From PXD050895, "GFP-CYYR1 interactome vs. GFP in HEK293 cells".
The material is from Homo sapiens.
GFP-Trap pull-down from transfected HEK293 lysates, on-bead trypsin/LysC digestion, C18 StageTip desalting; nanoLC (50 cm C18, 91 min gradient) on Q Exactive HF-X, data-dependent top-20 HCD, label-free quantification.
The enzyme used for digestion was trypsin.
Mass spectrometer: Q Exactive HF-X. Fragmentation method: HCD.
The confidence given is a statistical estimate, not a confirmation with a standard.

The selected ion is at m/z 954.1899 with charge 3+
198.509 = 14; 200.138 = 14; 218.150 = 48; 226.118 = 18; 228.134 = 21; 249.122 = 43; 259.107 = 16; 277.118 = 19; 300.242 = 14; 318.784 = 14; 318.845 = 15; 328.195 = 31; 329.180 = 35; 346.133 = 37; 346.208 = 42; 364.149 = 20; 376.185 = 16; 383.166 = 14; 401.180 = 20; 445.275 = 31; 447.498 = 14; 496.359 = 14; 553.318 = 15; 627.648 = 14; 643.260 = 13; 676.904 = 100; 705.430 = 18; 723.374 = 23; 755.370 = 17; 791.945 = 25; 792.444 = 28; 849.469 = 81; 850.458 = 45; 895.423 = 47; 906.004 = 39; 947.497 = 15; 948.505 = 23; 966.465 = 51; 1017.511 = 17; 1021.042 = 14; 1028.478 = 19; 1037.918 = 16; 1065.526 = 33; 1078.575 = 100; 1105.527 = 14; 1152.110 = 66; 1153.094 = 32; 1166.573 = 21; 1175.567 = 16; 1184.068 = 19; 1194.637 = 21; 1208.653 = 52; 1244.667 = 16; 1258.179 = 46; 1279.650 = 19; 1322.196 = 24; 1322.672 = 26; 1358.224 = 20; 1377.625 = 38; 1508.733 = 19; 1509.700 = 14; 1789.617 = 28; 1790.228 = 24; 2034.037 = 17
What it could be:
  RLLLPLFREVDMVDITEDFLVQAK - highly likely
Mods: none
Theoretical neutral mass: 2859.5568 Da
Error: -3.1 ppm
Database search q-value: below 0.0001
Protein's organism: Homo sapiens
Residues whose order the peaks leave open: R1-L4, P5-D11, M12-V13, T16-E17, A23-K24
Assignments:
198.509 = 14 [unknown]; 200.138 = 14 [y2-H2O]; 218.150 = 48 [y2]; 226.118 = 18 [unknown]; 228.134 = 21 [VQ internal]; 249.122 = 43 [unknown]; 259.107 = 16 [unknown]; 277.118 = 19 [unknown]; 300.242 = 14 [unknown]; 318.784 = 14 [unknown]; 318.845 = 15 [unknown]; 328.195 = 31 [y3-H2O]; 329.180 = 35 [y3-NH3]; 346.133 = 37 [unknown]; 346.208 = 42 [y3]; 364.149 = 20 [unknown]; 376.185 = 16 [DFL internal]; 383.166 = 14 [unknown]; 401.180 = 20 [unknown]; 445.275 = 31 [y4]; 447.498 = 14 [unknown]; 496.359 = 14 [b4]; 553.318 = 15 [unknown]; 627.648 = 14 [unknown]; 643.260 = 13 [unknown]; 676.904 = 100 [b11++]; 705.430 = 18 [y6]; 723.374 = 23 [unknown]; 755.370 = 17 [unknown]; 791.945 = 25 [b13++]; 792.444 = 28 [b13++ isotope]; 849.469 = 81 [b14++]; 850.458 = 45 [unknown]; 895.423 = 47 [unknown]; 906.004 = 39 [b15++]; 947.497 = 15 [unknown]; 948.505 = 23 [parent-NH3+++]; 966.465 = 51 [unknown]; 1017.511 = 17 [unknown]; 1021.042 = 14 [b17++]; 1028.478 = 19 [unknown]; 1037.918 = 16 [unknown]; 1065.526 = 33 [unknown]; 1078.575 = 100 [b18++]; 1105.527 = 14 [unknown]; 1152.110 = 66 [b19++]; 1153.094 = 32 [unknown]; 1166.573 = 21 [unknown]; 1175.567 = 16 [unknown]; 1184.068 = 19 [unknown]; 1194.637 = 21 [unknown]; 1208.653 = 52 [b20++]; 1244.667 = 16 [unknown]; 1258.179 = 46 [b21++]; 1279.650 = 19 [unknown]; 1322.196 = 24 [b22++]; 1322.672 = 26 [unknown]; 1358.224 = 20 [unknown]; 1377.625 = 38 [unknown]; 1508.733 = 19 [unknown]; 1509.700 = 14 [unknown]; 1789.617 = 28 [unknown]; 1790.228 = 24 [unknown]; 2034.037 = 17 [unknown]